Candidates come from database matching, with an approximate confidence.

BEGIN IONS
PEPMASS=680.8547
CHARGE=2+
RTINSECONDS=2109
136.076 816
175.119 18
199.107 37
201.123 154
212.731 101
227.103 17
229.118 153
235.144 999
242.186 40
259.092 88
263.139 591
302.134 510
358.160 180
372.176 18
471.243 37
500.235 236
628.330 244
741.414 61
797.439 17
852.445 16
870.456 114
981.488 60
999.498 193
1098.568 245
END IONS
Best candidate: VYVEELKPTPEG
Confidence: confident, 99%
PTMs: none
Monoisotopic mass: 1359.6922 Da
Mass error: +1.9 ppm
Share of listed intensity explained: 97%
Cleavages seen: 7 of 11
Protein match: Beta-lactoglobulin (LGB, P02754)
Taxon: Bos taurus
Observed mass: 1359.695 Da
Cleavage: one end was not made by the enzyme
Marked peaks:
302.134 → y3
500.235 → y5
628.330 → y6
741.414 → y7
870.456 → y8
999.498 → y9
1098.568 → y10
263.139 → b2
852.445 → y8-H2O
981.488 → y9-H2O
235.144 → a2
199.107 → PT internal
201.123 → VE-CO internal
227.103 → PE internal
229.118 → VE internal
242.186 → LK internal
259.092 → EE internal
358.160 → VEE internal
372.176 → EEL internal
471.243 → VEEL internal
136.076 → Y immonium

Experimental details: The biological source of the sample is Homo sapiens. Experimental condition: material: dental calculus (ancient). The enzyme used for digestion was trypsin. MS instrument: Q Exactive HF.